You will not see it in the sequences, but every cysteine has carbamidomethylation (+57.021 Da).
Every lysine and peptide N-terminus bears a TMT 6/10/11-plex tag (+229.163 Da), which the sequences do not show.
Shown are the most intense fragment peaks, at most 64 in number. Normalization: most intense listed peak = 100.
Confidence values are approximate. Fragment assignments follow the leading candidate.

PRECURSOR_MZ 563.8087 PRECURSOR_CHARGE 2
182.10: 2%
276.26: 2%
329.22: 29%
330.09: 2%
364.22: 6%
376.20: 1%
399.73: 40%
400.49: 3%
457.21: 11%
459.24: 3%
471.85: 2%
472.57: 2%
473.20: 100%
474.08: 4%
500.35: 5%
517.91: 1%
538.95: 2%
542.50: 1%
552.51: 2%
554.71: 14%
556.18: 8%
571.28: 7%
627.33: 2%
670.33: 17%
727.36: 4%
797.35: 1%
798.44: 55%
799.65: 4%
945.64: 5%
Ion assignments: 182.10 (y1+ +Y) | 329.22 (y2+ +F) | 457.21 (y4+ +GA) | 556.18 (y5+ +V) | 627.33 (y6+ +A) | 500.35 (b3+ +QAA) | 571.28 (b4+ +A) | 670.33 (b5+ +V) | 727.36 (b6+ +G) | 798.44 (b7+ +A) | 945.64 (b8+ +F) | 554.71 (precursor-H2O++)
Candidate: QAAAVGAFY, probability 99%
Molecular formula: C50[13C]4H80N11[15N]O14
Mass error: +0.6 ppm
Matched intensity: 47%
Bond coverage: 6 of 8
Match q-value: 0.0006
Protein: Multisubstrate pseudouridine synthase 7 (PAPYR_1242, A0ABQ8USG0)
Position in protein: 711-719
Order not fixed by the main ion series: Q1-A3

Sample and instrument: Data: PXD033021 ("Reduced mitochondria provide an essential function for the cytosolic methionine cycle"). Sample origin: Paratrimastix pyriformis. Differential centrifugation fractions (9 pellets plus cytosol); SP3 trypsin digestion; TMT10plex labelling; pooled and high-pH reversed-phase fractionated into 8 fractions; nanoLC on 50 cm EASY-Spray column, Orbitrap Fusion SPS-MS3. Conditions of this sample: material: cells; tmt channels: differential centrifugation subcellular fractions (LOPIT). Proteolysis was carried out with trypsin. Instrument used: Orbitrap Fusion. Fragmentation used: CID. Fragment m/z values are accurate only to about 0.5.